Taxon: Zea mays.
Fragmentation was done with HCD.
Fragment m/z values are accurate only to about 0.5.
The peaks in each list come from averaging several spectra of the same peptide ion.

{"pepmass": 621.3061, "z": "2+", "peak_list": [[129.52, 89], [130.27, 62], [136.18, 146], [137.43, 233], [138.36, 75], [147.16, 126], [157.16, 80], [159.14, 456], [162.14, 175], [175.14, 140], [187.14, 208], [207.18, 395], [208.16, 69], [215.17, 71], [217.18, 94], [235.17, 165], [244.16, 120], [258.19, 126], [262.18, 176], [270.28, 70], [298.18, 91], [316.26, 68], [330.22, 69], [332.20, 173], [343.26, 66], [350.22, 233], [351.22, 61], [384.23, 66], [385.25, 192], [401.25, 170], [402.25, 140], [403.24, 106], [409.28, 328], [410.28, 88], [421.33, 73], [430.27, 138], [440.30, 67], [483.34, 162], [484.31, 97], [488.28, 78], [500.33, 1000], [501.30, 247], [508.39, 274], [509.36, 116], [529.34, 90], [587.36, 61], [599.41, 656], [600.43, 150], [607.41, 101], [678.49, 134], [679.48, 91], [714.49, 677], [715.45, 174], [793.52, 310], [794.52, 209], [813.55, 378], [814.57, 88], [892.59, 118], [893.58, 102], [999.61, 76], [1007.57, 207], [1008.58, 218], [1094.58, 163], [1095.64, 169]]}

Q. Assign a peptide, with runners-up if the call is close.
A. FSDVDAVVFDK - very strong

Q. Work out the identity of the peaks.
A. 130.27 y1-NH3+; 147.16 y1+; 207.18 a2+; 217.18 b2-H2O+; 235.17 b2+; 244.16 y2-H2O+; 262.18 y2+; 332.20 b3-H2O+; 350.22 b3+; 351.22 b3+ M+1; 409.28 y3+; 410.28 y3+ M+1; 421.33 a4+; 508.39 y4+; 509.36 y4+ M+1; 607.41 y5+; 678.49 y6+; 793.52 y7+; 892.59 y8+; 1007.57 y9+; 1094.58 y10+; 1095.64 b10+

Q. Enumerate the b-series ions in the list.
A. b2, b3 and b10.

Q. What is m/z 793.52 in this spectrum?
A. Peak at m/z 793.52, assigned y7+: the last 7 residues (DAVVFDK), charge 1+.

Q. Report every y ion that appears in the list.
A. y1, y2, y3, y4, y5, y6, y7, y8, y9 and y10.